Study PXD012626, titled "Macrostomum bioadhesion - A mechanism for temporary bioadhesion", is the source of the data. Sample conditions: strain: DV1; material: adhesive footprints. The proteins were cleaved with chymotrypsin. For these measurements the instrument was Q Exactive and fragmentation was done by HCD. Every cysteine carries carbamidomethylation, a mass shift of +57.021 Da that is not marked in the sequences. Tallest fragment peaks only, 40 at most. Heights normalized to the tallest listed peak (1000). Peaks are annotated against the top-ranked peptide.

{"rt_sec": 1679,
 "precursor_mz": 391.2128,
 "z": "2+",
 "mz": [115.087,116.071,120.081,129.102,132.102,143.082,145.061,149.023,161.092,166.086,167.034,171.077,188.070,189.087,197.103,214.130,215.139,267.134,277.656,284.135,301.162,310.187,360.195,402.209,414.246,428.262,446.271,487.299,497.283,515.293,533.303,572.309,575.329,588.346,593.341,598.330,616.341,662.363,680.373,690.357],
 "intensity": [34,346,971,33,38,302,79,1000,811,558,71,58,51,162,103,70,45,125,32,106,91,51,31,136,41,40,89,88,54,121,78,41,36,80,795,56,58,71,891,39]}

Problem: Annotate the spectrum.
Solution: 166.086 -> y1 | 267.134 -> y2 | 593.341 -> y5 | 680.373 -> y6 | 189.087 -> b2 | 402.209 -> b4 | 515.293 -> b5 | 616.341 -> b6 | 575.329 -> y5-H2O | 662.363 -> y6-H2O | 171.077 -> b2-H2O | 497.283 -> b5-H2O | 598.330 -> b6-H2O | 161.092 -> a2 | 487.299 -> a5 | 588.346 -> a6 | 145.061 -> internal SG | 214.130 -> internal GR | 215.139 -> internal LT | 301.162 -> internal SGR | 414.246 -> internal SGRL | 428.262 -> internal GRLT | 120.081 -> imm. F

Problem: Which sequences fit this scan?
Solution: TSGRLTF (99%)